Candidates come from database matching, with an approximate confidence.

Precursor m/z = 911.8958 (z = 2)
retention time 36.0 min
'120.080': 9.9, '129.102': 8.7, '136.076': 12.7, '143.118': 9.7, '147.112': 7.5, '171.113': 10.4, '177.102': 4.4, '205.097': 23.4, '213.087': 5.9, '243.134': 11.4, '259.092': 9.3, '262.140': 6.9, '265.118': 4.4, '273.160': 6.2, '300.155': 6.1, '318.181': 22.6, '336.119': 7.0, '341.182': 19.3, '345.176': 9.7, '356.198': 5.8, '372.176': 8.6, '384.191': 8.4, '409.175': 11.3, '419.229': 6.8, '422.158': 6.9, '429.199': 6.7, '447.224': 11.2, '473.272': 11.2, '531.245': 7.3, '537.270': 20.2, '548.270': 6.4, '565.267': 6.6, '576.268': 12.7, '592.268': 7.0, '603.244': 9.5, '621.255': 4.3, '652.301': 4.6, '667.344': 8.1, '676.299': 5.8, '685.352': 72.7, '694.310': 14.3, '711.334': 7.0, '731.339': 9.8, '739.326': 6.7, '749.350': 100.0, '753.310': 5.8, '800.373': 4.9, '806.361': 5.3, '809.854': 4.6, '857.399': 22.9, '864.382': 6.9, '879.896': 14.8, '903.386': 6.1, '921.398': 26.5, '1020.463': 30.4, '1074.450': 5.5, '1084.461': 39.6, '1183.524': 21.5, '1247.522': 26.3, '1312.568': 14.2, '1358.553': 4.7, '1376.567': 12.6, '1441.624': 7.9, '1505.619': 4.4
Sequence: FGLEEYYGDPDKM(ox)DK - secure
Modified residues: oxidation on M13
Precursor error: +0.2 ppm
Intensity explained: 89%
Backbone bonds with an ion: 13 of 14
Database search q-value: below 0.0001
Measured neutral mass: 1821.777 Da
Marked peaks:
- 147.112: y1 +K
- 262.140: y2 +D
- 409.175: y3 +M(ox)
- 537.270: y4 +K
- 652.301: y5 +D
- 749.350: y6 +P
- 864.382: y7 +D
- 921.398: y8 +G
- 1084.461: y9 +Y
- 1247.522: y10 +Y
- 1376.567: y11 +E
- 1505.619: y12 +E
- 753.310: y12 2+
- 809.854: y13 2+ +L
- 205.097: b2 +FG
- 318.181: b3 +L
- 447.224: b4 +E
- 576.268: b5 +E
- 739.326: b6 +Y
- 1074.450: b9 +YGD
- 129.102: y1-H2O
- 345.176: y3-CH4SO
- 473.272: y4-CH4SO
- 685.352: y6-CH4SO
- 731.339: y6-H2O
- 800.373: y7-CH4SO
- 857.399: y8-CH4SO
- 1020.463: y9-CH4SO
- 1183.524: y10-CH4SO
- 1312.568: y11-CH4SO
- 1358.553: y11-H2O
- 177.102: a2
- 419.229: a4
- 548.270: a5
- 711.334: a6
- 879.896: prec-CH4SO 2+
- 903.386: prec-NH3 2+
- 143.118: internal GL-CO
- 171.113: internal GL
- 213.087: internal DP
- 243.134: internal LE
- 259.092: internal EE
- 300.155: internal GLE
- 336.119: internal YGD
- 341.182: internal PDK
- 372.176: internal LEE
- 422.158: internal EEY
- 429.199: internal GLEE
- 603.244: internal PDKM(ox)D
- 120.080: Imm-F
- 136.076: Imm-Y

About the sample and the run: The sample under study is from Prevotella intermedia ATCC 25611 = DSM 20706. Sample details: strain: ATCC 25611. The protease used was trypsin. Spectrometer: Orbitrap Fusion Lumos.